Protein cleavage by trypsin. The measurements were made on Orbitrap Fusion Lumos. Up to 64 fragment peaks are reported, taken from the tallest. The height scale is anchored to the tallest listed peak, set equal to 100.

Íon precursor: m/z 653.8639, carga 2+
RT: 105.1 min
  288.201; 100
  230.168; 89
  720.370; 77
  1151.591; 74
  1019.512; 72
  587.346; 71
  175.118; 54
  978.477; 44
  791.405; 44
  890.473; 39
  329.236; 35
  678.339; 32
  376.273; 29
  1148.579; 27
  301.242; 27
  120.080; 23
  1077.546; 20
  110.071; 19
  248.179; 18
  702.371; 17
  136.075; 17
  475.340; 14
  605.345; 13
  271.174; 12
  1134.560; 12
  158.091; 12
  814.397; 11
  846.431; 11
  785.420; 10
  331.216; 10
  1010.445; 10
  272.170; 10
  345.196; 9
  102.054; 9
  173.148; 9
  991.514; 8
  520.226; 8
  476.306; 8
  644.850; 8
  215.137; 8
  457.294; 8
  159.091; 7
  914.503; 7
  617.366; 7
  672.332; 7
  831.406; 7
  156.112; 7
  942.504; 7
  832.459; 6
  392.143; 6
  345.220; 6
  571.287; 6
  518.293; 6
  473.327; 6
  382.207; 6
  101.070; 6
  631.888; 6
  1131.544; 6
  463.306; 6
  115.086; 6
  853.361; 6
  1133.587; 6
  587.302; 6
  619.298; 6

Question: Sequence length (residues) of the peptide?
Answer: It has 9 residues.

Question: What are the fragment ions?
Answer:
175.118 → y1+
288.201 → y2+
587.346 → y5+
702.371 → y6+
831.406 → y7+
978.477 → y8+
329.236 → b1+
476.306 → b2+
605.345 → b3+
720.370 → b4+
791.405 → b5+
890.473 → b6+
1019.512 → b7+
158.091 → y1-NH3+
271.174 → y2-NH3+
301.242 → a1+
991.514 → a7+
644.850 → p-H2O++
392.143 → int(FED)
102.054 → immonium E
120.080 → immonium F
230.168 → cleaved tag

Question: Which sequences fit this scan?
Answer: [TMT6plex]-VFEDAVEIR
How sure: 99%
Other possibilities: none in contention

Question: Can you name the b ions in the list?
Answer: b1, b2, b3, b4, b5, b6 and b7.

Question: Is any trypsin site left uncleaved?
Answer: No missed cleavages.

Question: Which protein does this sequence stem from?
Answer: Nucleolin (NCL, A0ABI7ZIZ4), residues 456 to 464.

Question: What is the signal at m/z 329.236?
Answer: m/z: 329.236 | Ion: b1+ | Description: the first residue (V), charge 1+